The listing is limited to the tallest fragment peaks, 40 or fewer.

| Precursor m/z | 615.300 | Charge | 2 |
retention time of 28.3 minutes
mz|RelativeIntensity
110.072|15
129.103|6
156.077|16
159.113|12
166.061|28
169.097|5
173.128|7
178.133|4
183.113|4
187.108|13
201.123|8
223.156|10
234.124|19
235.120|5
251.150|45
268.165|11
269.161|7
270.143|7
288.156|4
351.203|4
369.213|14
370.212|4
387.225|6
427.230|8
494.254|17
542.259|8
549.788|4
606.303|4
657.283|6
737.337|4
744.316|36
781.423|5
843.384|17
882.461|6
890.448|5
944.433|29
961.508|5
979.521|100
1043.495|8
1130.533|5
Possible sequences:
1. VSVTVSDDGTLH (confidence 0.90)
Formula: C51H84N14O21; Bonds covered: 11 of 11; Protein's organism: Homo sapiens
Matched peaks: y(2)-H2O (251.150); y(7) (744.316); y(9) (944.433); y(8) (843.384); y(1) (156.077); imm. H (110.072); b(4)-H2O (369.213); b(2) (187.108); a(2) (159.113); b(3)-H2O (268.165); y(4) (427.230); y(10) (1043.495); internal-VT (201.123); y(5) (542.259); internal-SVT-H2O (270.143); y(2) (269.161); internal-VT-CO (173.128); y(6) (657.283); b(4) (387.225); y(11) (1130.533); b(2)-H2O (169.097); internal-VT-H2O (183.113); internal-SVT (288.156); parent-H2O++ (606.303); y(3) (370.212)

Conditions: This sample is of Homo sapiens origin. Precursor fragmentation: HCD.